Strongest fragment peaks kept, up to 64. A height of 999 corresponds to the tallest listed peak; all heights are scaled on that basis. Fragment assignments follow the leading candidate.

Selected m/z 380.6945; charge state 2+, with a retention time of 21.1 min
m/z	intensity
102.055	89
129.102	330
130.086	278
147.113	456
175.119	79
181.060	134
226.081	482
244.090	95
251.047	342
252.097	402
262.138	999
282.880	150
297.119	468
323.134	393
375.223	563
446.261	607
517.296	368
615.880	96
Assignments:
y1 +K: 147.11
y2 +D: 262.14
y3 +L: 375.22
y4 +A: 446.26
y5 +A: 517.30
b2 +EN: 244.09
y1-H2O: 129.10
y1-NH3: 130.09
b2-H2O: 226.08
b3-H2O: 297.12
a1: 102.06
Proposed peptide: ENAALDK (prob. 99%)
PTMs: none; Monoisotopic mass: 759.3763 Da; Precursor mass error: -2.4 ppm; Cleavages seen: 5 of 6; Protein match: Na(+)-translocating NADH-quinone reductase subunit C (nqrC, P0C6E0); Organism: Vibrio cholerae; Measured neutral mass: 759.374 Da; Residues the ladder does not order: E1-N2

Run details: The biological source of the sample is Vibrio cholerae O1 biovar El Tor str. N16961. The sample: material: cell lysate immunoprecipitate; genotype: wild type with empty vector control; treatment: anti-FLAG pull-down; medium: LB; time: mid-log phase. The sample was digested using trypsin. The instrument in this experiment was Q Exactive Plus; ions were fragmented by HCD.